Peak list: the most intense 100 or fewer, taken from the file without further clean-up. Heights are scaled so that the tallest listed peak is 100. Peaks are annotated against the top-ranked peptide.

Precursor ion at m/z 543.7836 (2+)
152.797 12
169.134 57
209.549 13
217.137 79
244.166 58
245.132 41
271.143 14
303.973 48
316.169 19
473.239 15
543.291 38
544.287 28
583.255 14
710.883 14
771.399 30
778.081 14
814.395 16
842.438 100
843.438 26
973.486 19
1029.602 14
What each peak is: y2 = 244.17, y4 = 473.24, y7 = 771.40, y8 = 842.44, y9 = 973.49, b2 = 245.13, b3 = 316.17, a2 = 217.14, internal AAQ = 271.14, y8 13C = 843.44
Putative peptide: IMAAQVNDPK - 99%
Modifications: none
Chemical formula: C46H79N13O15S
Monoisotopic mass: 1085.5539 Da
Intensity explained: 60%
Backbone bonds with an ion: 5 of 9
Measured neutral mass: 1085.553 Da
Order taken from the database: A4-V6, N7-D8, P9-K10

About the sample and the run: Material from Danio rerio was analysed. Recorded for this sample: material: photoreceptor outer segments (retina); genotype: wild type sibling; time: adult, 5 months; extract: sucrose gradient enriched outer segments. The proteins underwent trypsin digestion. Instrument used: Q Exactive HF. Fragmentation used: HCD.